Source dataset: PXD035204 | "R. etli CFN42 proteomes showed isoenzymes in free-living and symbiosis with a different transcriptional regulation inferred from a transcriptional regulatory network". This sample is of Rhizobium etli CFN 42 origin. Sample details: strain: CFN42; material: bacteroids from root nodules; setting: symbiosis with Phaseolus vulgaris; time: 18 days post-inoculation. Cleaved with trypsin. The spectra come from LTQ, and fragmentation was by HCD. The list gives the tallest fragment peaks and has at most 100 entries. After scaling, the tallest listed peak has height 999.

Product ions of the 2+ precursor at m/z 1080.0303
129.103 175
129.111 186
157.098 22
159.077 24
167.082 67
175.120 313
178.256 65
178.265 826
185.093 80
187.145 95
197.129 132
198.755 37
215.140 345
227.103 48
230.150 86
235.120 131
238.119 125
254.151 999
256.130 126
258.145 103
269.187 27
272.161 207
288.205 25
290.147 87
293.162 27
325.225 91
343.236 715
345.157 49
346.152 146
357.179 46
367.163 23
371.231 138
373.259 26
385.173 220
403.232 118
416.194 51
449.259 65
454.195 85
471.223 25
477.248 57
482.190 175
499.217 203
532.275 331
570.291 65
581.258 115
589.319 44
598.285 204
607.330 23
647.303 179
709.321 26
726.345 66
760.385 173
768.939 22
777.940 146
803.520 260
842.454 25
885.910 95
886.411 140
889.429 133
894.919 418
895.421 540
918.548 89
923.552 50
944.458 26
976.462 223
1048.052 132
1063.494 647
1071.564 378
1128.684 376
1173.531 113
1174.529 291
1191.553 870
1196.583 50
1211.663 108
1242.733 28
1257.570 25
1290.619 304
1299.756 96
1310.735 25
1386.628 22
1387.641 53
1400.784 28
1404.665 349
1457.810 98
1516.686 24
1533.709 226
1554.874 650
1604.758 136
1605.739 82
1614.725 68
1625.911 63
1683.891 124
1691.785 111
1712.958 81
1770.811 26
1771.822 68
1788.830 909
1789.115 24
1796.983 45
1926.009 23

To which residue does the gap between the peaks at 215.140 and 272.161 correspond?
Taking the difference yields 57.021, in agreement with glycine (G), residue mass 57.021.

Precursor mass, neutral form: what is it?
That works out to 2158.046 Da: (m/z − 1.00728) × 2.

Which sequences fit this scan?
LTGVPSAENVQSSELDELDR (near certain, 99%)

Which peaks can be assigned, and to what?
129.103: GV-CO internal
157.098: GV internal
159.077: TG internal
167.082: PS-H2O internal
175.120: y1+
185.093: PS internal
187.145: a2+
197.129: b2-H2O+
215.140: b2+
238.119: PSA-H2O internal
254.151: b3-H2O+
256.130: PSA internal
258.145: TGV internal
272.161: b3+
290.147: y2+
343.236: a4+
371.231: b4+
385.173: PSAE internal
403.232: y3+
471.223: ENVQ internal
499.217: PSAEN internal
532.275: y4+
598.285: PSAENV internal
647.303: y5+
760.385: y6+
885.910: y16-H2O++
886.411: y16-NH3++
889.429: y7+
894.919: y16++
895.421: y16++ M+1
944.458: y17++
976.462: y8+
1063.494: y9+
1174.529: y10-NH3+
1191.553: y10+
1290.619: y11+
1387.641: y12-NH3+
1404.665: y12+
1516.686: y13-NH3+
1533.709: y13+
1604.758: y14+
1691.785: y15+
1770.811: y16-H2O+
1788.830: y16+

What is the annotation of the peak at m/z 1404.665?
m/z 1404.665 is labelled y12+, which refers to the last 12 residues (NVQSSELDELDR), charge 1+.